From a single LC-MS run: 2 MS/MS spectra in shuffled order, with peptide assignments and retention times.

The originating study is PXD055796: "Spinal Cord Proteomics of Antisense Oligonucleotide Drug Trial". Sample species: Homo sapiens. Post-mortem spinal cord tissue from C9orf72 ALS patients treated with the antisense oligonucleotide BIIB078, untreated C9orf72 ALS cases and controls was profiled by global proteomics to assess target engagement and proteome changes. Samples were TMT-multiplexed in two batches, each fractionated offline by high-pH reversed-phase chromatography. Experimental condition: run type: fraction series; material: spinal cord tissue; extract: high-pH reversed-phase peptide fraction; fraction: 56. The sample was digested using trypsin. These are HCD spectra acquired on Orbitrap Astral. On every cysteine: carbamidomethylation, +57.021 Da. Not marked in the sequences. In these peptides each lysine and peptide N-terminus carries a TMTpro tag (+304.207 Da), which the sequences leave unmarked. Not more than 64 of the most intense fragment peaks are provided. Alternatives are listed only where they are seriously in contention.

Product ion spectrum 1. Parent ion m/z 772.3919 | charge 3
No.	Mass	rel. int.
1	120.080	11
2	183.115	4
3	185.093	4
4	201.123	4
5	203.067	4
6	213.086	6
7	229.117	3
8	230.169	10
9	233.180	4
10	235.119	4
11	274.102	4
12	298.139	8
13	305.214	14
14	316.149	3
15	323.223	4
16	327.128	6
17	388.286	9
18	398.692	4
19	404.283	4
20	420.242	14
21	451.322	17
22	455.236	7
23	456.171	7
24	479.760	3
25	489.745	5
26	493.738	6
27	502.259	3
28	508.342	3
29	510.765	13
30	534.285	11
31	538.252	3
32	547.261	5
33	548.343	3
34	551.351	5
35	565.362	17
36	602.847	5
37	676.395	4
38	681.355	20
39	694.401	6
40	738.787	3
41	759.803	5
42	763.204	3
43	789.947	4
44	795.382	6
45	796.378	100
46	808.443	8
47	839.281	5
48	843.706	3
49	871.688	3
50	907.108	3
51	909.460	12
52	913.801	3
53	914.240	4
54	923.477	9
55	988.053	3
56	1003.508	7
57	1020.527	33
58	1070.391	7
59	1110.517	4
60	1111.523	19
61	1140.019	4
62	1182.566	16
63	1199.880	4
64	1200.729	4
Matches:
1. DGGFDLSDALPDNENK: firm
Fragment matches: 120.080 Imm-F; 185.093 int. PD-CO; 201.123 int. LS; 203.067 int. SD; 213.086 int. PD; 229.117 int. DL; 274.102 int. SDA; 298.139 int. DLS-H2O; 305.214 tag ion; 316.149 int. DLS; 327.128 int. PDN; 420.242 b1; 451.322 y1; 456.171 int. PDNE; 502.259 y6-NH3^2; 510.765 y6^2; 534.285 b3; 548.343 y2-NH3; 565.362 y2; 676.395 y3-H2O; 681.355 b4; 694.401 y3; 796.378 b5; 808.443 y4; 909.460 b6; 923.477 y5; 1003.508 y6-NH3; 1020.527 y6; 1111.523 b8; 1182.566 b9
tR = 9.7 min

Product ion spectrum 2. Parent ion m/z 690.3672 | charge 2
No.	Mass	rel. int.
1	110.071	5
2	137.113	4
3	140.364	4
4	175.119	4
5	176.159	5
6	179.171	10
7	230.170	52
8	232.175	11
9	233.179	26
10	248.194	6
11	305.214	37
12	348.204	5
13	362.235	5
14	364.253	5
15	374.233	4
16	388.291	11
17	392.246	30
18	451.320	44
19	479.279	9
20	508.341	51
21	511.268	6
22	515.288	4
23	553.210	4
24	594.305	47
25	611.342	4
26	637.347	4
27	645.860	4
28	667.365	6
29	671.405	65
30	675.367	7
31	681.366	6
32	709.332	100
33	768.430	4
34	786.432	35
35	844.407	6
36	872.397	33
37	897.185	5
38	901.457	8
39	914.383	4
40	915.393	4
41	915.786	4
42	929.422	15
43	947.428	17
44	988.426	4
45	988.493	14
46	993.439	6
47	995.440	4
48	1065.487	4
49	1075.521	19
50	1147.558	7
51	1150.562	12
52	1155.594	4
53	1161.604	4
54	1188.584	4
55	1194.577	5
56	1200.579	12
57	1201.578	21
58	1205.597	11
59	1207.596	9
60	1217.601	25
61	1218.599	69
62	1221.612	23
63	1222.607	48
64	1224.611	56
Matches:
1. SSDDYGK: firm
Fragment matches: 305.214 tag ion; 364.253 a1; 392.246 b1; 451.320 y1; 479.279 b2; 508.341 y2; 594.305 b3; 671.405 y3; 681.366 parent-H2O^2; 709.332 b4; 786.432 y4; 844.407 a5; 872.397 b5; 901.457 y5; 929.422 b6; 988.493 y6
tR = 1.8 min